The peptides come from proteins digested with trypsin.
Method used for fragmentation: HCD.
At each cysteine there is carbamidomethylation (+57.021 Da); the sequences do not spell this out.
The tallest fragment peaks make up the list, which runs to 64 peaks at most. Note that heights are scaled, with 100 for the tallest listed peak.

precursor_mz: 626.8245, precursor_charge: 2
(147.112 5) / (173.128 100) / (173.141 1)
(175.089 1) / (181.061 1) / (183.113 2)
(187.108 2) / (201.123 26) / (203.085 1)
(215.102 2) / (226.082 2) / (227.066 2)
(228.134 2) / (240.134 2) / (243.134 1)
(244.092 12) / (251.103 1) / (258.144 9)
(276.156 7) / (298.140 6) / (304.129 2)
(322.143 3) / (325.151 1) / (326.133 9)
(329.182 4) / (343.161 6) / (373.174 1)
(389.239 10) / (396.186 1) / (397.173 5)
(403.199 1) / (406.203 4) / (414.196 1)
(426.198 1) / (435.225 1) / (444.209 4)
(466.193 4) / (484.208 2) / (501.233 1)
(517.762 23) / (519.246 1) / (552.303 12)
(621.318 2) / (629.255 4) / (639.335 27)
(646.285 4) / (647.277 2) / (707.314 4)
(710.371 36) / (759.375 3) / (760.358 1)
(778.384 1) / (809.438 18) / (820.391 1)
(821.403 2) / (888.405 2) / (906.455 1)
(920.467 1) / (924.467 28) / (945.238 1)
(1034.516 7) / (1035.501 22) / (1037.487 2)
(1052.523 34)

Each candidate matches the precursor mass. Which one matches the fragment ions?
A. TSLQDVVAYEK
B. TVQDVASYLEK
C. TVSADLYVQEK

B, i.e. TVQDVASYLEK. The b and y ions that match come to 2 for A, 12 for B and 4 for C.

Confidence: very strong
Ion assignments: 173.13 a2, 710.37 y6, 1052.52 y9, 924.47 y8, 639.34 y5, 201.12 b2, 517.76 y9-H2O(2+), 1035.50 y9-NH3, 809.44 y7, 552.30 y4, 244.09 internal-QD, 389.24 y3, 258.14 y2-H2O, 276.16 y2, 1034.52 y9-H2O, 343.16 internal-VQD, 147.11 y1, 444.21 b4, 329.18 b3, 228.13 internal-VQ, 621.32 y5-H2O, 183.11 b2-H2O, 215.10 internal-DV, 187.11 internal-DV-CO, 251.10 internal-SY, 906.46 y8-H2O, 426.20 b4-H2O, 243.13 internal-LE, 414.20 internal-QDVA, 373.17 internal-DVAS, 435.23 internal-ASYL